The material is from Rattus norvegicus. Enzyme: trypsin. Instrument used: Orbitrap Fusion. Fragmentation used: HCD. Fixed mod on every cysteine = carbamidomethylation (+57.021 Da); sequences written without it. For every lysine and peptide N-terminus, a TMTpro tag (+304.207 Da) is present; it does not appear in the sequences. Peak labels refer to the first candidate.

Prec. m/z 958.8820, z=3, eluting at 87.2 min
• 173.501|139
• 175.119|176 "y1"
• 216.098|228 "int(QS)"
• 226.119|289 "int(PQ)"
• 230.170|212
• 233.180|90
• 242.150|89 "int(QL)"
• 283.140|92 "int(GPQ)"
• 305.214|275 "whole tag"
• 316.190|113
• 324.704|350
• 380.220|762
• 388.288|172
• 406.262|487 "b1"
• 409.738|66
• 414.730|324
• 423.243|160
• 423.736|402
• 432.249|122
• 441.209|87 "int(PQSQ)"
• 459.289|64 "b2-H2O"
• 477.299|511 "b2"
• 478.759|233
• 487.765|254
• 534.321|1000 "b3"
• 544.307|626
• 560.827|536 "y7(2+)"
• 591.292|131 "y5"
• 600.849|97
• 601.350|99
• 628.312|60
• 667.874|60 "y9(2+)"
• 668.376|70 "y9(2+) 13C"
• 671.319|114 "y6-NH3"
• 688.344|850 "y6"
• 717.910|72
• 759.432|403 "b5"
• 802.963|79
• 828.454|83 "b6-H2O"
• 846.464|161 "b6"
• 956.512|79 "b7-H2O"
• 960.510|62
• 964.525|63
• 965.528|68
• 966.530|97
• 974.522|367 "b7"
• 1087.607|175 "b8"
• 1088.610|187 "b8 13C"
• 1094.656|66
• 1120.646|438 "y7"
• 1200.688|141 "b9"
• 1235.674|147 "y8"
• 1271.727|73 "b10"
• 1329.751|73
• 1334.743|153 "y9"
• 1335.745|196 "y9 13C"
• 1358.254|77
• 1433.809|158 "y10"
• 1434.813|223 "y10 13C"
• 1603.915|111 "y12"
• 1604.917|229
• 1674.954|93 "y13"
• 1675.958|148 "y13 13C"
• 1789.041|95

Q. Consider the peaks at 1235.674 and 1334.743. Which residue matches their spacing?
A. The two peaks differ by 99.069; this matches valine (V), residue mass 99.068.

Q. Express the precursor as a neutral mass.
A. 2873.624 Da. Working: subtract the proton mass 1.00728 from the m/z, then multiply by 3.

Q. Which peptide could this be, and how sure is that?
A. TAGPQSQLLAGIVVDKPPSTMR
Confidence: secure
Other contenders: -

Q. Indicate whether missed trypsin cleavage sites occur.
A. No site was missed.

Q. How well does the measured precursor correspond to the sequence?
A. The error is -1.8 ppm, given a calculated m/z of 958.8837.

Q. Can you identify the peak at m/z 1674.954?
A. The ion y13 gives the peak at m/z 1674.954; it corresponds to the last 13 residues (AGIVVDKPPSTMR), charge 1+.